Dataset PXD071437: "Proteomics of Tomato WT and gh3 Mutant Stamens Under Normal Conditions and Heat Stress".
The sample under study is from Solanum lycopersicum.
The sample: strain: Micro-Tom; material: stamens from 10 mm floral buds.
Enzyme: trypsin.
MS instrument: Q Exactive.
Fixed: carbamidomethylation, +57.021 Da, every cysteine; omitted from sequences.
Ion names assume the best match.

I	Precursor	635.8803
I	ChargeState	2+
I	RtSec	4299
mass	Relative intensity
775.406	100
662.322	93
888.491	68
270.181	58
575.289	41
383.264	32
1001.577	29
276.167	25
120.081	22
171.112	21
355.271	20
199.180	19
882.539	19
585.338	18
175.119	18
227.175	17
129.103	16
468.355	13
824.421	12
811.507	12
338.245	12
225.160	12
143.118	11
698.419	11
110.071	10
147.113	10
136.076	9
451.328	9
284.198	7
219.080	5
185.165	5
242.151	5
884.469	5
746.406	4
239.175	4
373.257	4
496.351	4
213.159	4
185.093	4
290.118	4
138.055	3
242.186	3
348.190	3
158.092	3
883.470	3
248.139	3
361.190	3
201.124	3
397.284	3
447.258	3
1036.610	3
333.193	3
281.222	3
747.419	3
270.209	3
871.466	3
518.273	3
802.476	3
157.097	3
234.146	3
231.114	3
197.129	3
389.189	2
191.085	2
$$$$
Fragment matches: int(GV-CO) (129.10) | a2 (143.12) | int(GV) (157.10) | y1-NH3 (158.09) | b2 (171.11) | y1 (175.12) | int(VL-CO) (185.17) | int(LL-CO) (199.18) | int(LS) (201.12) | int(VL) (213.16) | int(LL) (227.18) | a3 (242.19) | b3 (270.18) | y2 (276.17) | y3 (333.19) | a4 (355.27) | b4 (383.26) | a5 (468.36) | b5 (496.35) | y5 (518.27) | y6 (575.29) | y7 (662.32) | y8 (775.41) | y9-NH3 (871.47) | y9 (888.49) | y10 (1001.58)
Matches:
  LGVLLLSGGQGTR 99%
Modified residues: none; Calculated monoisotopic mass: 1269.7405 Da; Intensity explained: 72%; Bond coverage: 10 of 12; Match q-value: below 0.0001; Source protein: UDP-N-acetylglucosamine pyrophosphorylase (LOC101262173, A0A3Q7F0V0); Position in protein: 110-122; Organism: Solanum lycopersicum
Likely co-fragmented peptide: AVAM[+15.9949]ALLPDVVR/2 at m/z 635.86, with b3 (242.15) | y3 (373.26) | y5 (585.34) | y6 (698.42) | y7 (811.51) | y8 (882.54)